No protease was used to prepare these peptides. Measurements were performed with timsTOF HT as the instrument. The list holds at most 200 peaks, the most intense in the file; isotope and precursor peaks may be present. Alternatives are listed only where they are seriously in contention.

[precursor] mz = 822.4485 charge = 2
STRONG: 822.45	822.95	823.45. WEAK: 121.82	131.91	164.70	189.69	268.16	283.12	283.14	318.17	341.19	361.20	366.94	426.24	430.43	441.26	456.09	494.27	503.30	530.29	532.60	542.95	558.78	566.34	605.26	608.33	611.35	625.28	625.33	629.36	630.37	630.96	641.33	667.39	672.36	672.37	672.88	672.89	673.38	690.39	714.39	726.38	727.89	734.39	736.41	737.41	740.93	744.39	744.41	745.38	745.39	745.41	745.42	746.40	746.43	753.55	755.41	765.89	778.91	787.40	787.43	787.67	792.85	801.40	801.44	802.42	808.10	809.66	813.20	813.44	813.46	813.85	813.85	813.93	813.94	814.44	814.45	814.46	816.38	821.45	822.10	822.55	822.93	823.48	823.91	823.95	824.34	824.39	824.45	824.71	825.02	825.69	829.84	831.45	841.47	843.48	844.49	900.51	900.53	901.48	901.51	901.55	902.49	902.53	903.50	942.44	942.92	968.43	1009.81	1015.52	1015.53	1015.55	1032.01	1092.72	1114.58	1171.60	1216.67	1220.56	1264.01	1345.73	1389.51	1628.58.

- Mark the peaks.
  * 361.20 = y2 +WR
* 746.43 = y6
* 843.48 = y7 +P
* 900.51 = y8 +G
* 1015.53 = y9 +D
* 1114.58 = y10 +V
* 608.33 = y11 2+ +T
* 672.37 = y12 2+ +K
* 736.41 = y13 2+ +Q
* 530.29 = b5
* 629.36 = b6 +V
* 744.39 = b7 +D
* 801.40 = b8 +G
* 727.89 = y13-NH3 2+
* 283.14 = b3-H2O
* 611.35 = b6-H2O
* 726.38 = b7-H2O
* 813.44 = precursor-H2O 2+
* 813.93 = precursor-NH3 2+
* 822.45 = precursor 2+
* 630.37 = b6 13C
* 745.39 = b7 13C
* 746.40 = b7 13C2
* 822.95 = precursor 2+ 13C
* 823.45 = precursor 2+ 13C2
* 823.95 = precursor 2+ 13C3
* 901.51 = y8 13C

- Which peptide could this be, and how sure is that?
  ATQKTVDGPSGKLWR
Assignment confidence: 0.99
Could also be: none

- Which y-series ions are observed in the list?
  y2, y6, y7, y8, y9, y10, y11, y12 and y13.

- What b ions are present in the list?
  b5, b6, b7 and b8.

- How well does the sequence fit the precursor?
  The mass error is +2.0 ppm, as the calculated m/z is 822.4468.